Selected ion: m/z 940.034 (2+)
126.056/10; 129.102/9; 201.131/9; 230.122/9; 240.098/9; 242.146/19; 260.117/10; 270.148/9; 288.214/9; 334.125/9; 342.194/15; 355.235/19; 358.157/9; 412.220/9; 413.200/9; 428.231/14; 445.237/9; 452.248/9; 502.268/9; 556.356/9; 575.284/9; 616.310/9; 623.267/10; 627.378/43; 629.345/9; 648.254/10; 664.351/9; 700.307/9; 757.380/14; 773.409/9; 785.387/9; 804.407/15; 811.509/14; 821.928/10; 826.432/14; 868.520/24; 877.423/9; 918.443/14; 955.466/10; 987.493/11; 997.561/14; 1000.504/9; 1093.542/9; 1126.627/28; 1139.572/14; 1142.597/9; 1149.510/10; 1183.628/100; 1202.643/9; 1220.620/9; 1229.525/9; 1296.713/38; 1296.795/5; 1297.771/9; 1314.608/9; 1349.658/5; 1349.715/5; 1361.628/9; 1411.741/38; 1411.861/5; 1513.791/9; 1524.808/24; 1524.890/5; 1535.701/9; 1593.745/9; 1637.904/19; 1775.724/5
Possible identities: {"IQILDLGEEGAIPLEIR": "99%"}
Molecular formula: C84H143N21O27 | Theoretical neutral mass: 1878.0462 Da | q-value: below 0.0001 | Neutral mass: 1878.053 Da | Residues whose order the peaks leave open: I1-Q2, L14-R17
Annotation:
b2 242.146
b3 355.235
y5 627.378
y7 811.509
y8 868.520
y9 997.561
y10 1126.627
b11 1139.572
y11 1183.628
y12 1296.713
b13 1349.715
y13 1411.741
y14 1524.808
y15 1637.904

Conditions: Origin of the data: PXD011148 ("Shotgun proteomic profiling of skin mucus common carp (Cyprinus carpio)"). organism=Cyprinus carpio. Mucus solubilized in urea/thiourea/CHAPS lysis buffer, sonicated; 1D SDS-PAGE, silver staining, in-gel trypsin digestion; nano-LC on a 25 cm PepMap C18 column, TripleTOF 5600+ with IDA library runs and SWATH quantification. Sample details: material: skin mucus; treatment: Ichthyophthirius multifiliis exposure by cohabitation; time: 1 day post-exposure; group: exposed 1 day. Protein cleavage by trypsin. Instrument | TripleTOF 5600.